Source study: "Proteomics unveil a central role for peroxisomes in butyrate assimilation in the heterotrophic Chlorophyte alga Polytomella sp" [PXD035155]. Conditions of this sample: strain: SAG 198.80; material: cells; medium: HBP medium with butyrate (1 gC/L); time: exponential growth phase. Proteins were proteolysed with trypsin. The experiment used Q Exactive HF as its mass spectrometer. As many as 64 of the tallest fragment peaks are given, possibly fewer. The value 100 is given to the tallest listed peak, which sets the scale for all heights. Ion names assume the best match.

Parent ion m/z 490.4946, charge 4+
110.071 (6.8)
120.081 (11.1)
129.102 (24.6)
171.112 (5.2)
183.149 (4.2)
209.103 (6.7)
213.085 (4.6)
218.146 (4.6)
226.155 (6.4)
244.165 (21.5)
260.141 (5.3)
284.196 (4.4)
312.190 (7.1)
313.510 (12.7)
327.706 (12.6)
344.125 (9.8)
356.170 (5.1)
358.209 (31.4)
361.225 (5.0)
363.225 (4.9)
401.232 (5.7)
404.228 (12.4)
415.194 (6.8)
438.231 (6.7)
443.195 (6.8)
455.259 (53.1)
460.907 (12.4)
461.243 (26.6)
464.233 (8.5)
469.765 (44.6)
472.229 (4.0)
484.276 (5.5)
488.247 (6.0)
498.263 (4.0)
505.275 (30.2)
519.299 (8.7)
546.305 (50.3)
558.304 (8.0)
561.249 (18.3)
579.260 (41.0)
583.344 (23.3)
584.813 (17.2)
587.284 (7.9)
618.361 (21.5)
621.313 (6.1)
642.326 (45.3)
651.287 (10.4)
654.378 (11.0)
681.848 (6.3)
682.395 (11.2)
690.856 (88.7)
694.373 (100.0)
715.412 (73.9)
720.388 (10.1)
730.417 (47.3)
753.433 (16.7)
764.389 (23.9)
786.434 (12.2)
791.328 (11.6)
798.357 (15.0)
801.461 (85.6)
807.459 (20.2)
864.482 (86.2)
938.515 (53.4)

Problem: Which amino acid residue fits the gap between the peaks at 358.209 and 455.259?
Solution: A difference of 97.050 is observed; it matches proline (P), residue mass 97.053.

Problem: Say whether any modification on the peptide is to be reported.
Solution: No, nothing to report.

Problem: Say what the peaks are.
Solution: {"244.165": "y2 +PK", "358.209": "y3 +N", "455.259": "y4 +P", "730.417": "y6 +FK", "801.461": "y7 +A", "401.232": "y7 2+", "938.515": "y8 +H", "469.765": "y8 2+", "313.510": "y8 3+", "519.299": "y9 2+ +V", "584.813": "y10 2+ +M", "642.326": "y11 2+ +D", "690.856": "y12 2+ +P", "460.907": "y12 3+", "764.389": "y13 2+ +F", "579.260": "b5", "791.328": "b7 +PD", "129.102": "y1-H2O", "226.155": "y2-H2O", "438.231": "y4-NH3", "461.243": "y8-NH3 2+", "681.848": "y12-H2O 2+", "561.249": "b5-H2O", "209.103": "int. HA", "213.085": "int. PD", "260.141": "int. MK", "344.125": "int. PDM", "356.170": "int. HAF", "443.195": "int. PDMV", "464.233": "int. GMKF", "488.247": "int. KFPD", "651.287": "int. PDMVHA", "110.071": "immonium H", "120.081": "immonium F"}

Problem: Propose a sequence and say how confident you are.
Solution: DGMKFPDMVHAFKPNPK
Conf.: 99%
Competing matches: -

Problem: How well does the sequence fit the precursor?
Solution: Error -2.5 ppm vs. calculated m/z 490.4958.